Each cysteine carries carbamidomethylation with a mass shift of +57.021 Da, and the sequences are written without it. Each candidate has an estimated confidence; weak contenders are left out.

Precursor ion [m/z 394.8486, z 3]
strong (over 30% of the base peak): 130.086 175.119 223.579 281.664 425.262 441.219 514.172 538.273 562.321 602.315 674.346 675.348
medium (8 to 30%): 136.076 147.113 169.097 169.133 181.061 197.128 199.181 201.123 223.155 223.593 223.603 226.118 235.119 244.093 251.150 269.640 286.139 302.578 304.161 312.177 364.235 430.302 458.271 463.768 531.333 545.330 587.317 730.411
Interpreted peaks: 175.119 y(1) +R, 304.161 y(2) +E, 441.219 y(3) +H, 538.273 y(4) +P, 269.640 y(4)^2, 514.172 b(5)-H2O, 244.093 int GAD
Rank 1: QCGADIPHER (probable, 90%)
Modifications: only the fixed ones
Molecular formula: C47H75N17O17S
Monoisotopic mass: 1181.5248 Da
Mass error: -0.7 ppm
Bond coverage: 4 of 9
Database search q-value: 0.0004
Protein match: GTP-binding protein TypA/BipA isogeny (KK1_022497, A0A151TP89)
Position in protein: 76-85
Organism: Cajanus cajan
Precursor neutral mass: 1181.524 Da
Order not fixed by the main ion series: Q1-I6

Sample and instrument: The biological material was derived from Cajanus cajan. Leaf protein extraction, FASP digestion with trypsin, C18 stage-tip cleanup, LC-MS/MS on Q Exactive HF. Experimental condition: material: leaf. The peptides come from proteins digested with trypsin. Instrument: Q Exactive HF.